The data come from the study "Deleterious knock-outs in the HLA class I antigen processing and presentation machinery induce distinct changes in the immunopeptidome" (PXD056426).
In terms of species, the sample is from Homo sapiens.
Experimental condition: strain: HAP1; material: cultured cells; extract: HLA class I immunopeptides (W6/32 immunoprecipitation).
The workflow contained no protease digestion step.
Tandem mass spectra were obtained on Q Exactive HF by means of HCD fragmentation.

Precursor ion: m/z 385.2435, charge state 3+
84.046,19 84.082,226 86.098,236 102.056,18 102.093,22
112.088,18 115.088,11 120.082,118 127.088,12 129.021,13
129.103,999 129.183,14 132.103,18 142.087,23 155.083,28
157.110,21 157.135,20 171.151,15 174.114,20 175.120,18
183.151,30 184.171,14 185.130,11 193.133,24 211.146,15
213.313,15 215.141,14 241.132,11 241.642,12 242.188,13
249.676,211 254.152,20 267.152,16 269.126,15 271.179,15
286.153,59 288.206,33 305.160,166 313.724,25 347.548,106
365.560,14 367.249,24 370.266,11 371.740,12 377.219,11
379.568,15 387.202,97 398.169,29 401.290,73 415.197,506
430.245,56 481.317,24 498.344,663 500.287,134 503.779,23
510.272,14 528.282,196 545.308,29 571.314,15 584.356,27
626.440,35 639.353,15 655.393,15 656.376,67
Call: REEIKPIRL
Confidence: almost certain, 99%
Modifications: none; Precursor error: +9.3 ppm; Explained intensity: 60%; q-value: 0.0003; Protein: Carnitine O-palmitoyltransferase 1, liver isoform (CPT1A, P50416); Protein's organism: Homo sapiens; Order not fixed by the main ion series: R1-E2
Explained peaks:
132.10,y1 +L
288.21,y2 +R
401.29,y3 +I
498.34,y4 +P
249.68,y4 2+
626.44,y5 +K
313.72,y5 2+
370.27,y6 2+ +I
286.15,b2 +RE
415.20,b3 +E
528.28,b4 +I
656.38,b5 +K
377.22,b6 2+ +P
271.18,y2-NH3
481.32,y4-NH3
269.13,b2-NH3
398.17,b3-NH3
510.27,b4-H2O
639.35,b5-NH3
387.20,a3
500.29,a4
379.57,precursor-NH3 3+
183.15,internal PI-CO
211.15,internal PI
242.19,internal IK
367.25,internal PIR
84.05,Imm-E-H2O
84.08,Imm-K-NH3
86.10,Imm-L/I
102.06,Imm-E
112.09,Imm-R-NH3